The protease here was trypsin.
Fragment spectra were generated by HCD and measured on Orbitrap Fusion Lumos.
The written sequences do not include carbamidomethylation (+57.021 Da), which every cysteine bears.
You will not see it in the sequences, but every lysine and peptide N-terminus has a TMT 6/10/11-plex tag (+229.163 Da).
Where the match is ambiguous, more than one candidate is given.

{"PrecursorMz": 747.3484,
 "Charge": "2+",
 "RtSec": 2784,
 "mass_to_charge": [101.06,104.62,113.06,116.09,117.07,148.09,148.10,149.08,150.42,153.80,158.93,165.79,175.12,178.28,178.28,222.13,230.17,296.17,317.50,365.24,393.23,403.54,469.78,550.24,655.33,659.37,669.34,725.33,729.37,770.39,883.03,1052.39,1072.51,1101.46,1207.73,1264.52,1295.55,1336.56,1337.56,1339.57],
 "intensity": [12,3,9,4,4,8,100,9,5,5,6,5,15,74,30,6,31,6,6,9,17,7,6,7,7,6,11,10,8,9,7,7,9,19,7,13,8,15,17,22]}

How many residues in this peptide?
The peptide is 10 residues long.

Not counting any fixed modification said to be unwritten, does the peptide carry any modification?
None.

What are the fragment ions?
y1 = 175.12 | intact tag = 230.17 | a1 = 365.24 | b1 = 393.23 | y4 = 550.24 | b3 = 669.34 | b4 = 770.39 | b7 = 1072.51 | y9 = 1101.46

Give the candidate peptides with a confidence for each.
YFETSSQCSR, 0.99